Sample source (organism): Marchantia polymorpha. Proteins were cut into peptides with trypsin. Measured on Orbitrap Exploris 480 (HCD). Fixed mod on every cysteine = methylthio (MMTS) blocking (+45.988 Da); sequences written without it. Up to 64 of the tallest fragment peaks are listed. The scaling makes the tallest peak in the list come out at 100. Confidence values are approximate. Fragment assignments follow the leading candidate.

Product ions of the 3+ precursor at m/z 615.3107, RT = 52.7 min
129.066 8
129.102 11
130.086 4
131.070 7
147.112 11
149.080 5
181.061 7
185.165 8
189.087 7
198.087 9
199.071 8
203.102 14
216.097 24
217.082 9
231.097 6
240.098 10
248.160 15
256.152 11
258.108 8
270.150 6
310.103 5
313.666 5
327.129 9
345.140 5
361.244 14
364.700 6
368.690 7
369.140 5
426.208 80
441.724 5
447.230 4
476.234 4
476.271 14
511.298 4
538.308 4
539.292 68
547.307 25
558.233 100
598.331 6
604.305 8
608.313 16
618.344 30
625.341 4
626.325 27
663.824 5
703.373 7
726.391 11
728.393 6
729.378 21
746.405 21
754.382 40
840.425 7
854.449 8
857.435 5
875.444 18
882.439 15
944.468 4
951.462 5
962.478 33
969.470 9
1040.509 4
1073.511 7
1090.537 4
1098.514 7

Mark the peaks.
147.112 y1
248.160 y2
361.244 y3
476.271 y4
547.307 y5
618.344 y6
746.405 y7
875.444 y8
962.478 y9
1090.537 y10
426.208 b4
539.292 b5
270.150 b5^2
626.325 b6
313.666 b6^2
754.382 b7
882.439 b8
441.724 b8^2
969.470 b9
1098.514 b10
129.102 y1-18
130.086 y1-17
728.393 y7-18
729.378 y7-17
364.700 y7-18^2
857.435 y8-18
944.468 y9-18
1073.511 y10-17
608.313 b6-18
368.690 b7-18^2
951.462 b9-18
476.234 b9-18^2
511.298 a5
598.331 a6
726.391 a7
854.449 a8
189.087 int(SE-28)
198.087 int(SQ-18)
199.071 int(SE-18)
216.097 int(SQ)
217.082 int(SE)
240.098 int(EQ-18)
258.108 int(EQ)
327.129 int(QSE-18)
345.140 int(QSE)

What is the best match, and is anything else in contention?
RGPN(+0.98)ISQQSEQAADLTK, probability 95%

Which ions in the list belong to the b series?
b4, b5, b6, b7, b8, b9 and b10.

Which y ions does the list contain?
y1, y2, y3, y4, y5, y6, y7, y8, y9 and y10.